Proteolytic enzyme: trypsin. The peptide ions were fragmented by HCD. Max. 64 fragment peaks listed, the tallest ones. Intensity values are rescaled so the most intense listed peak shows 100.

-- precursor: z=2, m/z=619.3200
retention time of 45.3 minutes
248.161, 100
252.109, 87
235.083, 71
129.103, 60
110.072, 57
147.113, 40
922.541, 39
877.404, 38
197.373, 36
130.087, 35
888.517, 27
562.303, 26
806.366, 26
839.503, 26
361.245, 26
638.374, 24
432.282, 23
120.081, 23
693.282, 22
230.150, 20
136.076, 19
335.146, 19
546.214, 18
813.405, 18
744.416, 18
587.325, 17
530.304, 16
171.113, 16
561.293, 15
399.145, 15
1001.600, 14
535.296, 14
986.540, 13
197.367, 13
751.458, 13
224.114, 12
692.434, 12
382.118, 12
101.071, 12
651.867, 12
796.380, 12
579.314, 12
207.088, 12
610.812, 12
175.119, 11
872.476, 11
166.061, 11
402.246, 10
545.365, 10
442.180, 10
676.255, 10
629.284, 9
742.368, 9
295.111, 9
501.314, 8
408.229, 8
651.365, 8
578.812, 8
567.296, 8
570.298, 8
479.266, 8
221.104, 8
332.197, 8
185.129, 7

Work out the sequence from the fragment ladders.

The neutral mass is 1236.625 Da for the 2+ precursor at m/z 619.3200.

y ladder as read from the C-terminus, with water plus a proton (19.018) as the base:
y1 147.113: +128.095 = K
y2 248.161: +101.048 = T
y3 361.245: +113.084 = L/I
y4 432.282: +71.037 = A
y5 545.365: +113.083 = L/I
y6 692.434: +147.069 = F
y7 839.503: +147.069 = F
y8 986.540: +147.037 = M(+15.99)
Gap from the last y ion to MH+: 251.09 = a gap consistent with H + N

b ladder from the N-terminus, baseline proton = 1.007:
b2 252.109: +251.102 = a gap consistent with H + N
b3 399.145: +147.036 = M(+15.99)
b4 546.214: +147.069 = F
b5 693.282: +147.068 = F
b6 806.366: +113.084 = L/I
b7 877.404: +71.038 = A
Delta mass, final b ion to full peptide (MH+ minus water): 342.22 = an open gap

Together the steps give [251.102]M(+15.99)FFLALTK, with each open stretch written as its mass. Each L may be isoleucine.

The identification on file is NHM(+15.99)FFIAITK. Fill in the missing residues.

NH weighs 251.102, for the gap of 251.102.
Peptide mass: 1236.633 Da (calculated).

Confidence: 0.90
Ion assignments: 110.072 [immonium H]; 120.081 [immonium F]; 129.103 [y1-18]; 130.087 [y1-17]; 147.113 [y1]; 185.129 [IA internal]; 224.114 [a2]; 230.150 [y2-18]; 235.083 [b2-17]; 248.161 [y2]; 252.109 [b2]; 295.111 [M(+15.99)F internal]; 332.197 [FIA internal]; 335.146 [b3-64]; 361.245 [y3]; 382.118 [b3-17]; 399.145 [b3]; 408.229 [FFI internal]; 432.282 [y4]; 442.180 [M(+15.99)FF internal]; 479.266 [FFIA internal]; 530.304 [y9-64^2]; 545.365 [y5]; 546.214 [b4]; 562.303 [y9^2]; 587.325 [precursor-64^2]; 610.812 [precursor-17^2]; 629.284 [b5-64]; 676.255 [b5-17]; 692.434 [y6]; 693.282 [b5]; 742.368 [b6-64]; 806.366 [b6]; 813.405 [b7-64]; 839.503 [y7]; 877.404 [b7]; 922.541 [y8-64]; 986.540 [y8]
Probably mixed in: LGAQSVYHLHIHVLGGR, charge 3, m/z 619.68; its peaks: 171.113 [b2]; 175.119 [y1]; 402.246 [y4]; 501.314 [y5]; 638.374 [y6]; 751.458 [y7]; 888.517 [y8]; 1001.600 [y9]